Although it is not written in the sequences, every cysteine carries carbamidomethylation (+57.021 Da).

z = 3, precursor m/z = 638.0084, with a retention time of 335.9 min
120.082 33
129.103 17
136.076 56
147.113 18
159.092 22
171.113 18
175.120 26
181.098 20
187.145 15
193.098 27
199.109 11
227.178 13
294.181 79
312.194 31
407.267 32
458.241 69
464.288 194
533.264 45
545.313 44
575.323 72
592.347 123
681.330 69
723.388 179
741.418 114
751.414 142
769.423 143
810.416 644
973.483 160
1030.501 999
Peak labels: y1 +K (147.113), y2 +F (294.181), y3 +L (407.267), y4 +G (464.288), y5 +Q (592.347), y6 +M (723.388), y7 +S (810.416), y8 +Y (973.483), y9 +G (1030.501), b2 +LG (171.113), b4 +WT (458.241), b7 +PTL (769.423), y1-H2O (129.103), y5-NH3 (575.323), b7-H2O (751.414), int. TP-H2O (181.098), int. TP (199.109), int. LL (227.178), int. PTL (312.194), Imm-F (120.082), Imm-Y (136.076), Imm-W (159.092)
Top candidate: LGWTPTLLGYSMQGLFK - 0.99
Mods: none | Elemental formula: C91H138N20O23S | Calculated monoisotopic mass: 1910.9964 Da | Precursor mass error: +3.6 ppm | Explained intensity: 90% | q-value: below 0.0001 | Protein match: Phosphate carrier protein, putative (BN1205_029620, B9PRN1) | Organism: Toxoplasma gondii

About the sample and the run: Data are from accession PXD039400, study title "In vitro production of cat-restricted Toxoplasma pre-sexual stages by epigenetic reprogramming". The study's record names Homo sapiens and Toxoplasma gondii RH. Conditions of this sample: strain: RH AP2XII-1 mAID / AP2XI-2 mAID; material: infected human foreskin fibroblast cells; genotype: AP2XII-1 and AP2XI-2 conditional double knockdown (auxin-inducible degron); treatment: indole-3-acetic acid (AP2 depletion); time: 48 h; medium: DMEM with 10% fetal bovine serum. Digestion enzyme: trypsin. Acquisition instrument: Q Exactive HF.